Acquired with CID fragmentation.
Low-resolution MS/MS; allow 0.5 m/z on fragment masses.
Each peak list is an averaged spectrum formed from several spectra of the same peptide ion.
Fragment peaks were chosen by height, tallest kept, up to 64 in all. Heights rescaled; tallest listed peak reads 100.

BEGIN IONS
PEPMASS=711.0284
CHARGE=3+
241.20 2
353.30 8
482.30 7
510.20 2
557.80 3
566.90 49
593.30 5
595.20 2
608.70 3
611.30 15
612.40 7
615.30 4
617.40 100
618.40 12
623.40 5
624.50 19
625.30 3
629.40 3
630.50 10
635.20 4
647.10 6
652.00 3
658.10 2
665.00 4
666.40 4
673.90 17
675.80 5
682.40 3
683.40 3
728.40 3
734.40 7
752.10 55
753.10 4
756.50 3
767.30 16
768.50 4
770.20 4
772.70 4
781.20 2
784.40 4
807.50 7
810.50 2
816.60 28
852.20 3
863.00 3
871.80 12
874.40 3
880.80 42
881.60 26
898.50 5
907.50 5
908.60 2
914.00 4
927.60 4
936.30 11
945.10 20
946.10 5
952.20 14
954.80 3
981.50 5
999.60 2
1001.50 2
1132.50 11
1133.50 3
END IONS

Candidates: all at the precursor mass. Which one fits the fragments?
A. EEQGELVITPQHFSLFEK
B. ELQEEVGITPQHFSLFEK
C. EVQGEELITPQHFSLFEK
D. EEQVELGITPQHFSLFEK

Final answer: B, ELQEEVGITPQHFSLFEK. Compare the matched b and y ions: 10 for A, 16 for B, 11 for C and 12 for D.

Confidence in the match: 99%
Marked peaks: 353.30 -> b(3)-H2O; 482.30 -> b(4)-H2O; 566.90 -> y(9)(2+); 611.30 -> b(5)-H2O; 612.40 -> b(5)-H2O 13C; 617.40 -> y(10)(2+); 623.40 -> y(5); 624.50 -> y(16)-H2O(3+); 629.40 -> b(5); 630.50 -> y(16)(3+); 673.90 -> y(11)(2+); 728.40 -> b(6); 752.10 -> y(13)(2+); 767.30 -> b(7)-H2O; 816.60 -> y(14)(2+); 880.80 -> y(15)(2+); 898.50 -> b(8); 907.50 -> y(7); 908.60 -> y(7) 13C; 936.30 -> y(16)-H2O(2+) or y(16)-NH3(2+); 945.10 -> y(16)(2+); 999.60 -> b(9); 1001.50 -> y(17)(2+); 1132.50 -> y(9); 1133.50 -> y(9) 13C